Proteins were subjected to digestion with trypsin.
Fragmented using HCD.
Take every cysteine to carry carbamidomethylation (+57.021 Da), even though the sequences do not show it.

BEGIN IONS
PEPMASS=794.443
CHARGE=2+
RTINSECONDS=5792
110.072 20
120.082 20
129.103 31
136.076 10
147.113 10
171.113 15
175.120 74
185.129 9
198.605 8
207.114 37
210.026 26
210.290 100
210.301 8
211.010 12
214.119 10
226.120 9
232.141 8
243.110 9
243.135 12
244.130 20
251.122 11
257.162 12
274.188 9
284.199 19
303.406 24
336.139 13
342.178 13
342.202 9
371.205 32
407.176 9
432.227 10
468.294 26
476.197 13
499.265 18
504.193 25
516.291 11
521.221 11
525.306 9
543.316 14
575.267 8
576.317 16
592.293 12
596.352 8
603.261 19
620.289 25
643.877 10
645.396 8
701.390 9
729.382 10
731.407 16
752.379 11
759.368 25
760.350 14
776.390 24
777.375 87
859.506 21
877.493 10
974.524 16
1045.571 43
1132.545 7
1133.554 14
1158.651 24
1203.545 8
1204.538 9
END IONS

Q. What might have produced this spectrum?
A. SVDKLADKVEASLGR
Confidence in the match: 0.99

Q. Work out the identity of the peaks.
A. 175.120 y(1) | 232.141 y(2) | 731.407 y(7) | 859.506 y(8) | 974.524 y(9) | 1045.571 y(10) | 1158.651 y(11) | 643.877 y(12)++ | 701.390 y(13)++ | 543.316 b(5) | 729.382 b(7) | 525.306 b(5)-H2O

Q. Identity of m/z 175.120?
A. m/z 175.120, ion y(1), the last residue (R), charge 1+.

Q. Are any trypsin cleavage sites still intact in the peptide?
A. The peptide has 2, after K4 and K8.